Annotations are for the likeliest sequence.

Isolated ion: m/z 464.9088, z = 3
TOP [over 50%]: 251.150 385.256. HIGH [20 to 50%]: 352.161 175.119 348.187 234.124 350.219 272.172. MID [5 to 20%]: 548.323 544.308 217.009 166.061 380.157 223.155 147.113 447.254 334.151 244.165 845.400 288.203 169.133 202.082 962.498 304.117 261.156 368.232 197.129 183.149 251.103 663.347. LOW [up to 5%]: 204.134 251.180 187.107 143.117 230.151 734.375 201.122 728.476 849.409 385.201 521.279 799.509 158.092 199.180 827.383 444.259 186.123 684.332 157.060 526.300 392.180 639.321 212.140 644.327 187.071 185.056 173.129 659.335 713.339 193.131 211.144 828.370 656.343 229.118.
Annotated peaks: y1 = 175.12; y2 = 288.20; y3 = 385.26; y3++ = 193.13; y4 = 548.32; y5 = 663.35; y7 = 849.41; y8 = 962.50; b2 = 202.08; b5 = 544.31; b6 = 659.34; b8 = 845.40; y1-NH3 = 158.09; y3-NH3 = 368.23; b2-NH3 = 185.06; b5-H2O = 526.30; b8-H2O = 827.38; b8-NH3 = 828.37
Interpretation: SNTKLDADYPLR
Probability: 99%
Runners-up: none
Mods: none; Explained intensity: 29%; Bonds covered: 9 of 11; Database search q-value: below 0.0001; Source protein: Density-regulated protein (DENR, Q2HJ47); Protein positions: 19-30; Measured neutral mass: 1391.705 Da

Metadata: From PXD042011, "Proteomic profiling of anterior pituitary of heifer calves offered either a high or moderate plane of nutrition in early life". This sample is of Bos taurus origin. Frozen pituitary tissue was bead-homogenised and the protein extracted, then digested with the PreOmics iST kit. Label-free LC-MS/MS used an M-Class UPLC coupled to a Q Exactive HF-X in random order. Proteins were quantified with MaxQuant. Experimental condition: material: anterior pituitary; time: 21 weeks of age. enzyme=trypsin. The technique used to fragment the peptides was HCD.